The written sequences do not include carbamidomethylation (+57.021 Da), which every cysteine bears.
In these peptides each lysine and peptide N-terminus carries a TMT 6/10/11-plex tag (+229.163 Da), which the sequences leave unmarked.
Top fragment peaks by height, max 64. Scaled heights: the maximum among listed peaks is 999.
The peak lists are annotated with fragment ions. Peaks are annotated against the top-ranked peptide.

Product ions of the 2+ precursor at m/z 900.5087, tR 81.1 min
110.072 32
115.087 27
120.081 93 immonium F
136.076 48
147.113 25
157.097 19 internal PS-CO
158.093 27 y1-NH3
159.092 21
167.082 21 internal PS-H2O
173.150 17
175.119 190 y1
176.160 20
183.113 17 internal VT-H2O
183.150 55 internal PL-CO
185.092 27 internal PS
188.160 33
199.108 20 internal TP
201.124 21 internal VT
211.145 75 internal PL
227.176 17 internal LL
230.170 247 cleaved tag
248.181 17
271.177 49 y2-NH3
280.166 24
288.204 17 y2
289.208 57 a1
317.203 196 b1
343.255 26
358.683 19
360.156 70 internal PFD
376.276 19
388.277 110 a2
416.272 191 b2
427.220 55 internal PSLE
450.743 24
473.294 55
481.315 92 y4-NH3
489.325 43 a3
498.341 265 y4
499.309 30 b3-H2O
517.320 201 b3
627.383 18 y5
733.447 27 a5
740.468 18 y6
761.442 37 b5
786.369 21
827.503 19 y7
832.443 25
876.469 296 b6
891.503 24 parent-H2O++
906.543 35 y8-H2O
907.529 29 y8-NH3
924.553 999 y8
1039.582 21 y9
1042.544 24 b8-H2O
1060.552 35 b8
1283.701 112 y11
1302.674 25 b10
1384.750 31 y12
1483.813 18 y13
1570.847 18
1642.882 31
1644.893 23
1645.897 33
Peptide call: SVTPFDPSLEPLLR, probability 99%
Modifications: only the fixed ones
Molecular formula: C80[13C]4H135N18[15N]O24
Cleavages seen: 11 of 13
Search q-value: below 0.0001
Protein's organism: Drosophila melanogaster
Precursor neutral mass: 1799.003 Da
Order taken from the database: P4-F5, P11-L12

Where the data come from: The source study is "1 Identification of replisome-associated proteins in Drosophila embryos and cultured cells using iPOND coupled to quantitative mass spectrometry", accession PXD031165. Species sampled: Drosophila melanogaster. Conditions of this sample: extract: iPOND streptavidin pull-down of EdU-labelled nascent chromatin; multiplexed conditions: EdU pulse and thymidine chase replicates. Peptides were generated by digestion with trypsin. MS2 fragmentation method: HCD.